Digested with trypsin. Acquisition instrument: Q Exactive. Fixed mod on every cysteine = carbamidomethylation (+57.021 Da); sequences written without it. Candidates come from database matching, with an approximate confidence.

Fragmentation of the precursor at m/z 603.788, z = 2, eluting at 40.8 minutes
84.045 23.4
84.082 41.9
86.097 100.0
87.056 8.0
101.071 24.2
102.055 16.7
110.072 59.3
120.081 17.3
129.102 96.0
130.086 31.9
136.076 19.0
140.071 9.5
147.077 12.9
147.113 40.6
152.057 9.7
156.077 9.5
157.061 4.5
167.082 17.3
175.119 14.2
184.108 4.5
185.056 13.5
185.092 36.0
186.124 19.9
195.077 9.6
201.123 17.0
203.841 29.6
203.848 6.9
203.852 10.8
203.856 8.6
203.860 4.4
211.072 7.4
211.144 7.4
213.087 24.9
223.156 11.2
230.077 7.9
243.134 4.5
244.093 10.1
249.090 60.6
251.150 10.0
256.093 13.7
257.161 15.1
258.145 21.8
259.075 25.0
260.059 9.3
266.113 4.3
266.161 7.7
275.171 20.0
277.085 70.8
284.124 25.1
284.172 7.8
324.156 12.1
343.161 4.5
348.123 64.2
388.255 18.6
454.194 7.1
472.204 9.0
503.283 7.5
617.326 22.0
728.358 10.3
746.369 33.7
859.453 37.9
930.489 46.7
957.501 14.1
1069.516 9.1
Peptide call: M(ox)EALENDLQK
Reliability: very strong, 99%
Not ruled out: none found
Elemental formula: C49H83N13O20S
Calculated monoisotopic mass: 1205.5598 Da
Matched intensity: 67%
Labelled peaks: 84.045 is imm. E-H2O, 84.082 is imm. K-NH3, 86.097 is imm. L/I, 87.056 is imm. N, 101.071 is imm. Q, 102.055 is imm. E, 129.102 is y1-H2O, 130.086 is y1-NH3, 147.113 is y1, 213.087 is b2-CH4SO, 230.077 is int. ND, 243.134 is int. LE, 244.093 is int. EN, 249.090 is a2, 257.161 is y2-H2O, 258.145 is y2-NH3, 259.075 is b2-H2O, 275.171 is y2, 277.085 is b2, 284.124 is b3-CH4SO, 343.161 is int. NDL, 348.123 is b3, 388.255 is y3, 472.204 is int. LEND, 503.283 is y4, 617.326 is y5, 728.358 is y6-H2O, 746.369 is y6, 859.453 is y7, 930.489 is y8